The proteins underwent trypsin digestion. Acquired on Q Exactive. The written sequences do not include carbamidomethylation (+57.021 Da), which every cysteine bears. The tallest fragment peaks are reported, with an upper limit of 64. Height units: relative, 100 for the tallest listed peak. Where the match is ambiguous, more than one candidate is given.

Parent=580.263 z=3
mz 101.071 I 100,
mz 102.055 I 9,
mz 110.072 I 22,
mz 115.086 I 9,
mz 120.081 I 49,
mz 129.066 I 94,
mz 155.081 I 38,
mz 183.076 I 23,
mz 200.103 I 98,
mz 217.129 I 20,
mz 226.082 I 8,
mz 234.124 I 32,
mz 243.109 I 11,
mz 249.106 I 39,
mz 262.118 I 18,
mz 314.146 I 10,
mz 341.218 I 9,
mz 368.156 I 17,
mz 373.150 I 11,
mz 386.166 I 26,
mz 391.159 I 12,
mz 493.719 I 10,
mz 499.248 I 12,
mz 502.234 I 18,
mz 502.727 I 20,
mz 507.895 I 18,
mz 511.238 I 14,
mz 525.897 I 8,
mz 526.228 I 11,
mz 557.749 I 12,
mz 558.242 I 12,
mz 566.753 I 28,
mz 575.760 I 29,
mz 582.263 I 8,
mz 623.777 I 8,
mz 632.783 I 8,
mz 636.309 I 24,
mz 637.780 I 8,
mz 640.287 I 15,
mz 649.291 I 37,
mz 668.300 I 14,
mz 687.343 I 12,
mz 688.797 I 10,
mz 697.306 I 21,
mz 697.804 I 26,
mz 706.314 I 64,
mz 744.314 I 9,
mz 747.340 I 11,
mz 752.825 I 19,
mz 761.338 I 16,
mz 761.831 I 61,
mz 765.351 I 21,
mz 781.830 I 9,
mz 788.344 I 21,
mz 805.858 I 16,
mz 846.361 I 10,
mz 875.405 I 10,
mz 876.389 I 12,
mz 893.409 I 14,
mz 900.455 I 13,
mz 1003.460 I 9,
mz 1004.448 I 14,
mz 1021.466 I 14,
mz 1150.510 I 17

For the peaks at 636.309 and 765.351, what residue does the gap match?
Delta = 129.042; match: glutamate (E) (residue mass 129.043).

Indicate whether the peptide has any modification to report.
Nope.

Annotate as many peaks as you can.
y2 = 249.106, y3 = 386.166, y4 = 499.248, y5 = 636.309, y6 = 765.351, y7 = 893.409, y8 = 1021.466, y8(2+) = 511.238, y9 = 1150.510, y9(2+) = 575.760, y10(2+) = 649.291, y11(2+) = 706.314, y13(2+) = 805.858, b2 = 129.066, b3 = 200.103, y3-18 = 368.156, y6-18 = 747.340, y7-18 = 875.405, y7-17 = 876.389, y8-18 = 1003.460, y8-17 = 1004.448, y8-18(2+) = 502.234, y8-17(2+) = 502.727, y9-18(2+) = 566.753, y10-18(2+) = 640.287, y11-18(2+) = 697.306, y11-17(2+) = 697.804, y12-18(2+) = 761.338, y12-17(2+) = 761.831, b12-18(2+) = 668.300, a2 = 101.071, int. NF-28 = 234.124, int. QN = 243.109, int. NF = 262.118, int. AQN = 314.146, int. NFE-18 = 373.150, int. NFE = 391.159, immonium E = 102.055, immonium H = 110.072, immonium F = 120.081

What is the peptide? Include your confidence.
GAAQNFEQQEHLHTE (prob. 0.99)

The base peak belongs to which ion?
m/z 101.071 corresponds to a2, i.e. the first 2 residues (GA), charge 1+, minus CO.

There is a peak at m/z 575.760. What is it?
Peak at m/z 575.760, assigned y9(2+): the last 9 residues (EQQEHLHTE), charge 2+.

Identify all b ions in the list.
b2 and b3.

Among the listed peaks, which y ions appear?
y2, y3, y4, y5, y6, y7, y8, y9, y10, y11 and y13.